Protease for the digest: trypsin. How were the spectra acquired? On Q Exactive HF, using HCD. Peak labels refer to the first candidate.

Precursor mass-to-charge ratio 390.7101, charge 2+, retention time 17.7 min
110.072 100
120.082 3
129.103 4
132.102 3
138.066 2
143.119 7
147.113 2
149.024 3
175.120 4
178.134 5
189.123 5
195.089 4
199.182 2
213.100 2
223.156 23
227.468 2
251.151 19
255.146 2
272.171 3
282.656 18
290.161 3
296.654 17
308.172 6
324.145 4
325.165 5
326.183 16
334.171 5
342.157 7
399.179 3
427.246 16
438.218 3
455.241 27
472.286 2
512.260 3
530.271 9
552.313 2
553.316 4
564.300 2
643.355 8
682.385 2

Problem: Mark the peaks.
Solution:
  132.102 y1 +L
  189.123 y2 +G
  326.183 y3 +H
  530.271 y5 +GF
  643.355 y6 +L
  251.151 b2 +HL
  308.172 b3 +G
  455.241 b4 +F
  296.654 b5++ +H
  325.165 b6++ +G
  290.161 b3-H2O
  223.156 a2
  427.246 a4
  195.089 internal-HG
  342.157 internal-GFH
  399.179 internal-GFHG
  110.072 H immonium
  120.082 F immonium

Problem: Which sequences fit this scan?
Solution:
  HLGFHGL (confidence 0.99)

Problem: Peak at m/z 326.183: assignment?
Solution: The ion y3 gives the peak at m/z 326.183; it corresponds to the last 3 residues (HGL), charge 1+.

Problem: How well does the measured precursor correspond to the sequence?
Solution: Calc. m/z 390.7112, error -2.8 ppm.